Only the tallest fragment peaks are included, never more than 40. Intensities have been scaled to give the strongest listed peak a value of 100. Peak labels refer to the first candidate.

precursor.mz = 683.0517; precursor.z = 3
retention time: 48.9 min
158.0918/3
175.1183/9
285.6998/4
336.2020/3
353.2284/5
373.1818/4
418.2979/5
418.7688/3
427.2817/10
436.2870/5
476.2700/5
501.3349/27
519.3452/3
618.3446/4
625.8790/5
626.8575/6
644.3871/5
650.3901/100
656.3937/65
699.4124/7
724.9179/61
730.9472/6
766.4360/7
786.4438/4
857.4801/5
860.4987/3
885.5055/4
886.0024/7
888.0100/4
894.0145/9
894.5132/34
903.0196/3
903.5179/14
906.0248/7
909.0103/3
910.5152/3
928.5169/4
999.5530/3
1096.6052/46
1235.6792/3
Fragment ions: y1 +R 175.1183 | y7 699.4124 | y8 +S 786.4438 | y9 +A 857.4801 | y10 +A 928.5169 | y11 +A 999.5530 | y12 +P 1096.6052 | y13++ +R 626.8575 | y15++ +PV 724.9179 | b1 +(tmtpro)-L 418.2979 | b5++ 476.2700 | y1-NH3 158.0918 | y4-NH3 373.1818 | y10-H2O 910.5152 | y13-NH3 1235.6792 | y13-NH3++ 618.3446 | y16-H3PO4++ 766.4360 | b2-H3PO4 501.3349 | b5-H3PO4++ 427.2817 | b10-H3PO4++ 625.8790 | b12-H3PO4++ 730.9472 | p-H3PO4+++ 650.3901 | int PVR 353.2284
Call: (tmtpro)-LT(ph)PVRPAAASPIVSGAR, 99%
Modified residues: a TMTpro tag on the N-terminus and phosphorylation on T2
Elemental formula: C81[13C]7H153N24[15N]2O27P
Theoretical neutral mass: 2046.1312 Da
Mass error: +1.0 ppm
Matched intensity: 65%
Bond coverage: 10 of 16
Protein match: Lysine-specific demethylase 2A (KDM2A, Q9Y2K7)
Protein positions: 549-565
Species: Homo sapiens
Observed mass: 2046.133 Da

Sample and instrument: The biological material was derived from Homo sapiens. Sample details: strain: RPE1; material: cells; tmt mix: wild type and Cdh1 mutant, barasertib and untreated. Cleavage enzyme: trypsin. Tandem mass spectra were obtained on Orbitrap Eclipse by means of HCD fragmentation.